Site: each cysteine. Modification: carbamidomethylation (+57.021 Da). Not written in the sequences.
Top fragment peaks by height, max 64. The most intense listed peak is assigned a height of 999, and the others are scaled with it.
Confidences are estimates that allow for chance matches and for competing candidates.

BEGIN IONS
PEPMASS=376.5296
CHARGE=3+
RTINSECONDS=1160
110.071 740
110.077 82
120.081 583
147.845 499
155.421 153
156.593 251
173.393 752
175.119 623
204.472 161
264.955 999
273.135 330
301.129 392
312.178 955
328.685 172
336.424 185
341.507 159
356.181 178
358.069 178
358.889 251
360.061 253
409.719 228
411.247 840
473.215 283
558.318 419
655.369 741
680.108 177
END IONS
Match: ATHYPFVHR, probability 99%
PTMs: none | Chemical formula: C53H74N16O12 | Calculated monoisotopic mass: 1126.5672 Da | Precursor mass error: -0.2 ppm | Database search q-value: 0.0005 | Protein match: Protein-export membrane protein SecF (secF, A0A0D8FY72) | Position in protein: 41-49 | Taxon: Ferrimicrobium acidiphilum | Order not fixed by the main ion series: A1-H3
Marked peaks: 175.119 [y1 +R], 312.178 [y2 +H], 156.593 [y2^2], 411.247 [y3 +V], 558.318 [y4 +F], 655.369 [y5 +P], 409.719 [y6^2 +Y], 473.215 [b4], 273.135 [int(HY-28)], 301.129 [int(HY)], 110.071 [H immonium], 120.081 [F immonium]

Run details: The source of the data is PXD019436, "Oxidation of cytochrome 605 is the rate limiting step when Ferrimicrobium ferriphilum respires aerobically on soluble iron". The biological material was derived from Ferrimicrobium acidiphilum DSM 19497. Experimental condition: run type: fraction series; strain: DSM 19497; material: cells; fraction: basic reverse phase fraction 09. Cleavage enzyme: trypsin. The mass spectrometer used was Orbitrap Fusion, with HCD as the fragmentation method.